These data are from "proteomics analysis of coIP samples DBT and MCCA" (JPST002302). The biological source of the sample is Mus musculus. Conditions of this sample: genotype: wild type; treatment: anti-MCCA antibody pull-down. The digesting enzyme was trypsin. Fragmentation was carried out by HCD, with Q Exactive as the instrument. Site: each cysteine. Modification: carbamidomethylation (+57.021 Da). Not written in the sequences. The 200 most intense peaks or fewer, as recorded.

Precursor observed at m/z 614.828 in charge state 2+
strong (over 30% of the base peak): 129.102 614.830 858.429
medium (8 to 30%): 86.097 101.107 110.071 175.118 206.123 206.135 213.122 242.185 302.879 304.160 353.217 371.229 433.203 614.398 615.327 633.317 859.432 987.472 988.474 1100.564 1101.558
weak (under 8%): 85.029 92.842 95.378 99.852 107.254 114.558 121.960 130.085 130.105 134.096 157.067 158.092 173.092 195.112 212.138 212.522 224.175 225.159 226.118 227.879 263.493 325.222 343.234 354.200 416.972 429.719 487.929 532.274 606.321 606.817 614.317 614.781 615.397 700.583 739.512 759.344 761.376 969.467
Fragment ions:
* 175.12 = y1
* 304.16 = y2
* 433.20 = y3
* 532.27 = y4
* 633.32 = y5
* 761.38 = y6
* 858.43 = y7
* 429.72 = y7++
* 987.47 = y8
* 1100.56 = y9
* 242.19 = b2
* 371.23 = b3
* 158.09 = y1-NH3
* 969.47 = y8-H2O
* 224.18 = b2-H2O
* 225.16 = b2-NH3
* 353.22 = b3-H2O
* 354.20 = b3-NH3
* 101.11 = a1
* 343.23 = a3
* 606.32 = parent-NH3++
* 614.83 = parent++
* 226.12 = internal PQ
* 86.10 = imm(L/I)
* 615.33 = parent++ isotope
* 859.43 = y7 isotope
* 988.47 = y8 isotope
* 1101.56 = y9 isotope
Peptide matches: {"KLEPQTVEER": 0.99}
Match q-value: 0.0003 | Protein: Obscurin (Obscn, A2AAJ9) | Species: Mus musculus | Order not fixed by the main ion series: none